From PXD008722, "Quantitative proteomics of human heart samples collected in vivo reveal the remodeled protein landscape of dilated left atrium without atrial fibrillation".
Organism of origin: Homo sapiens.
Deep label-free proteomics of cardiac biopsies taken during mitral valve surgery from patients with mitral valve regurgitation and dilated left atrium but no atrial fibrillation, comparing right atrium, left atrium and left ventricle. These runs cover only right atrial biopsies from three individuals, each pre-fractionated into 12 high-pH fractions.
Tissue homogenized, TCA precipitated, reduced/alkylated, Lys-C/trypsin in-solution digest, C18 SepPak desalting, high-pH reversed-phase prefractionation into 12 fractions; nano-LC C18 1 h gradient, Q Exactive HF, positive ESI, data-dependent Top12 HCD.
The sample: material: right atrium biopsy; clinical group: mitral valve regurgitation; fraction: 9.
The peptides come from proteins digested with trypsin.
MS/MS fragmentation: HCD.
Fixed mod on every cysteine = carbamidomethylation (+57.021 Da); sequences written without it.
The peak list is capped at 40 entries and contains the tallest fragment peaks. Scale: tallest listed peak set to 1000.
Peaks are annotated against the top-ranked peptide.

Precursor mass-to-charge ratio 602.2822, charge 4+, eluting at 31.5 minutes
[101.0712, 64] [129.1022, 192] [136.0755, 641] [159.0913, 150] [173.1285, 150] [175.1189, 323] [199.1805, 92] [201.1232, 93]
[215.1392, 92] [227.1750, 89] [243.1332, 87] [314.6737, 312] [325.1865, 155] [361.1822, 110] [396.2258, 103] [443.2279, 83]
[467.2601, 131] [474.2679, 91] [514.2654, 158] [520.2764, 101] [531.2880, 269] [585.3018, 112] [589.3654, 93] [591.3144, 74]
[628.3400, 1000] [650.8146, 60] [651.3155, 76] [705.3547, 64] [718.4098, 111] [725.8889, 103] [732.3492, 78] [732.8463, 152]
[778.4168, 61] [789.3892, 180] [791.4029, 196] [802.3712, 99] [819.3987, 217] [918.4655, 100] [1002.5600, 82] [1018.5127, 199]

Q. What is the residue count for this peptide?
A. Residues: 22.

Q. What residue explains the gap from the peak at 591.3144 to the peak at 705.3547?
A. Gap 114.0403: asparagine (N), residue mass 114.0429.

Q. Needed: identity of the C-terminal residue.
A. Arginine, symbol R.

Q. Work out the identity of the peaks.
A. y1 175.1189, y3 361.1822, y4 474.2679, y5 531.2880, y6 628.3400, y6 2+ 314.6737, y7 791.4029, b4 520.2764, b5 591.3144, b6 705.3547, b7 819.3987, b8 918.4655, y5-NH3 514.2654, b7-NH3 802.3712, Imm-Y 136.0755

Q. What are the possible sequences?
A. {"KDLYANNVM(+15.99)SGGTTM(+15.99)YPGIADR": "99%"}

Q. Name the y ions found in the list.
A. y1, y3, y4, y5, y6 and y7.

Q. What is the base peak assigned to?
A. m/z 628.3400: y6, the last 6 residues (PGIADR), charge 1+.